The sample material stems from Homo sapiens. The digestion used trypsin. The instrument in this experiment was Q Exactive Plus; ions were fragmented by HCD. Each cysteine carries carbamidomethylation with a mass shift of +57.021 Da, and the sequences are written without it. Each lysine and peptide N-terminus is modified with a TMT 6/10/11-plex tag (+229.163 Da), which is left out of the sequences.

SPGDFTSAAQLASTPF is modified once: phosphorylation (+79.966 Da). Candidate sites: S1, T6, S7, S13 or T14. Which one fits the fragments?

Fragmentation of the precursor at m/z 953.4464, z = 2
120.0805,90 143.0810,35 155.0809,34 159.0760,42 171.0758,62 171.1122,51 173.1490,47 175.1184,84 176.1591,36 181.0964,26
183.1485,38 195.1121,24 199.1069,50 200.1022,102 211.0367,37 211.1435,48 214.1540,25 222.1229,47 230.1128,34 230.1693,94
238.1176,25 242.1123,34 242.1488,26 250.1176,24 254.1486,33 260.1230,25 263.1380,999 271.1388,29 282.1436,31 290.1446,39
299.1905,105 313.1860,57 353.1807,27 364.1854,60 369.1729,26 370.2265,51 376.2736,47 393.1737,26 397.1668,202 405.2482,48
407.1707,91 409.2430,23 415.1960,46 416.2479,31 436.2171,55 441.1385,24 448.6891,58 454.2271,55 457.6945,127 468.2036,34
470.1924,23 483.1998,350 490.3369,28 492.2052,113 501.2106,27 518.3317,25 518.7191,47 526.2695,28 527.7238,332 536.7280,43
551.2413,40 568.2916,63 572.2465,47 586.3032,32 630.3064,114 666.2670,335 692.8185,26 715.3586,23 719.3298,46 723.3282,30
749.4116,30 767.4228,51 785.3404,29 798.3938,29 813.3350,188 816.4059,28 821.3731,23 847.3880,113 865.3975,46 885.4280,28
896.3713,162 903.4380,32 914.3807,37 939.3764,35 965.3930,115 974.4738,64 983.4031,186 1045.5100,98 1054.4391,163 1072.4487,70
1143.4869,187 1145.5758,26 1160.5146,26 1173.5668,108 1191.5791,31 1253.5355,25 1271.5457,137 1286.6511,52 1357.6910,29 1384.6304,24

With the modification on S1 there is a fit to b1 at 397.1668, b4 at 666.2670 and b5 at 813.3350; with it on T6 there is not. Ion(s) b1 at 397.1668, b4 at 666.2670 and b5 at 813.3350: match for S1, no match for S7. On the basis of b1 at 397.1668, b4 at 666.2670 and b5 at 813.3350, the site that fits is S1, not S13. The modification sits at S1, so the peptide is S[+79.9663]PGDFTSAAQLASTPF.

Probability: 0.99
Explained peaks: 263.1380 [y2], 666.2670 [b4], 397.1668 [b1], 813.3350 [b5], 1143.4869 [b9], 983.4031 [b7-H2O], 1054.4391 [b8-H2O], 896.3713 [b6-H2O], 1271.5457 [b10], 1173.5668 [b10-H3PO4], 200.1022 [AQ internal], 1045.5100 [b9-H3PO4], 230.1693 [cleaved tag], 120.0805 [F immonium], 1072.4487 [b8], 974.4738 [b8-H3PO4], 568.2916 [b4-H3PO4], 364.1854 [y3], 313.1860 [AQL internal], 1286.6511 [b11-H3PO4], 171.1122 [TP-CO internal], 199.1069 [TP internal], 159.0760 [SA internal], 551.2413 [b3], 914.3807 [b6], 143.0810 [AA internal], 155.0809 [PG internal], 230.1128 [SAA internal], 242.1123 [TSA-H2O internal], 903.4380 [b7-H3PO4], 271.1388 [AAQ internal], 1357.6910 [b12-H3PO4], 785.3404 [a5], 816.4059 [b6-H3PO4], 181.0964 [TP-H2O internal], 369.1729 [a1], 242.1488 [QL internal], 260.1230 [TSA internal], 214.1540 [QL-CO internal], 1253.5355 [b10-H2O], 1384.6304 [b11], 715.3586 [b5-H3PO4]